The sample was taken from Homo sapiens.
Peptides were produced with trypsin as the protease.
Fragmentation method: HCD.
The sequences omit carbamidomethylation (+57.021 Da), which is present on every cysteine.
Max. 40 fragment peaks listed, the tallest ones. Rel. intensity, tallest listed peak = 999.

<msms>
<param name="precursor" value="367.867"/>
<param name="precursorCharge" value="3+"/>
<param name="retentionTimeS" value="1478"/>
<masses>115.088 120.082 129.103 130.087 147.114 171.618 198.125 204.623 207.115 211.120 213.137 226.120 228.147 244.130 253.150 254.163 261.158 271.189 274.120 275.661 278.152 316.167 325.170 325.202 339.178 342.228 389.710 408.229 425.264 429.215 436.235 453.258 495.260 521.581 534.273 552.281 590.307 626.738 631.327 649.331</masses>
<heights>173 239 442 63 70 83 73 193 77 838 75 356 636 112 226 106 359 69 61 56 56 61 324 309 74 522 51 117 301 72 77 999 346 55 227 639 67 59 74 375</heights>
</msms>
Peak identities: 120.082 F immonium, 129.103 y1-H2O, 130.087 y1-NH3, 147.114 y1, 198.125 internal-PQ-CO, 211.120 b2-NH3, 226.120 internal-PQ, 228.147 b2, 244.130 y2-NH3, 254.163 internal-RP, 261.158 y2, 275.661 b5^2+, 316.167 y6-H2O^2+, 325.170 y6^2+, 325.202 b3, 339.178 b7-NH3^2+, 408.229 y3, 425.264 a4, 429.215 y8-NH3^2+, 436.235 b4-NH3, 453.258 b4, 495.260 y4, 534.273 y5-H2O, 552.281 y5, 590.307 b6-NH3, 631.327 y6-H2O, 649.331 y6
Best candidate: ARPQPGSFNK, 0.99
Modifications: none | Calculated monoisotopic mass: 1100.5727 Da | Explained intensity: 81% | Cleavages seen: 8 of 9 | Observed mass: 1100.579 Da